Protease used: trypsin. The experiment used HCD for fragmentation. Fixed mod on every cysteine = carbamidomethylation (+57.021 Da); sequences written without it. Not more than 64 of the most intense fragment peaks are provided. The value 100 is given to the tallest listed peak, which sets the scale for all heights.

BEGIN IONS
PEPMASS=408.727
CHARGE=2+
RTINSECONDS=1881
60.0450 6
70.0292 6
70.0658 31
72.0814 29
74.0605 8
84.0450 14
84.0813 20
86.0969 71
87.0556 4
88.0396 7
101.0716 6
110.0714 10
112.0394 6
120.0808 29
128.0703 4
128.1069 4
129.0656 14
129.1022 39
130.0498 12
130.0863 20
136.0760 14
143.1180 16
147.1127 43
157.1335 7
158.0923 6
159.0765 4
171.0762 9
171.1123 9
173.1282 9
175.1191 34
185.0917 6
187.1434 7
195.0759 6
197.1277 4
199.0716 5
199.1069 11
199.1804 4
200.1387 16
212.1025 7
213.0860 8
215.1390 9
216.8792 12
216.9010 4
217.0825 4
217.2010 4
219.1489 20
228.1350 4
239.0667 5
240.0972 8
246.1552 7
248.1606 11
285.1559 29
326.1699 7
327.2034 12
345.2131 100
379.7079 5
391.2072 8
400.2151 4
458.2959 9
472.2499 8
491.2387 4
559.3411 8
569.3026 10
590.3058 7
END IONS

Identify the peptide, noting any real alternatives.
EQTLPTK
Assignment confidence: 0.99

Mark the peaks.
70.07 imm(P), 74.06 imm(T), 84.05 imm(E-H2O), 84.08 imm(K-NH3), 86.10 imm(L/I), 101.07 imm(Q), 129.10 y1-H2O, 130.09 y1-NH3, 147.11 y1, 240.10 b2-H2O, 248.16 y2, 327.20 y3-H2O, 345.21 y3, 400.22 prec-NH3++, 458.30 y4, 559.34 y5

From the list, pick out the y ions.
y1, y2, y3, y4 and y5.

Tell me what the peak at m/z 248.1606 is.
That's y2 at m/z 248.1606, in other words the last 2 residues (TK), charge 1+.

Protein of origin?
Homeobox protein DBX1 (Dbx1, P52950), residues 252 to 258.

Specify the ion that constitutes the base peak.
For m/z 345.2131, the assignment is y3: the last 3 residues (PTK), charge 1+.